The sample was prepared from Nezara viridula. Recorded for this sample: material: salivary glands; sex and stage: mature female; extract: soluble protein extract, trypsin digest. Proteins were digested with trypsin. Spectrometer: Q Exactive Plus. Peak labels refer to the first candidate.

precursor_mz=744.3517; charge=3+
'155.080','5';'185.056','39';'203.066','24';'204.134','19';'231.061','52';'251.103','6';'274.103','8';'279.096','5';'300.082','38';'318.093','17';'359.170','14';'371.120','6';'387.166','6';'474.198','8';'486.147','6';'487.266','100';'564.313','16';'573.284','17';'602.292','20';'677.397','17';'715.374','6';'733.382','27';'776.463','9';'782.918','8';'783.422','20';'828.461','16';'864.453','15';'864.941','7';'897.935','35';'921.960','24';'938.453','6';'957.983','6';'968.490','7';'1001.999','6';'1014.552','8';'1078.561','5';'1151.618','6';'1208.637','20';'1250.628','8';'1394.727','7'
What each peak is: {"204.134": "y2 +GK", "487.266": "y4 +PW", "602.292": "y5 +D", "715.374": "y6 +I", "828.461": "y7 +L", "1014.552": "y9 +SV", "1151.618": "y10 +H", "1208.637": "y11 +G", "1394.727": "y12 +W", "733.382": "y13^2+ +A", "782.918": "y14^2+ +V", "864.453": "y15^2+ +Y", "921.960": "y16^2+ +D", "231.061": "b2 +DD", "318.093": "b3 +S", "300.082": "b3-18", "371.120": "b4-18", "486.147": "b5-18", "203.066": "a2", "251.103": "int(DY-28)", "274.103": "int(DSA)", "279.096": "int(DY)"}
Likeliest peptide: DDSADYVAWGHSVLIDPWGK (prob. 0.99)
Modified residues: none | Calculated mass: 2230.0331 Da | Precursor mass error: +0.1 ppm | Explained intensity: 65% | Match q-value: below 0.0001 | Observed mass: 2230.033 Da | Order taken from the database: S12-V13, P17-W18, G19-K20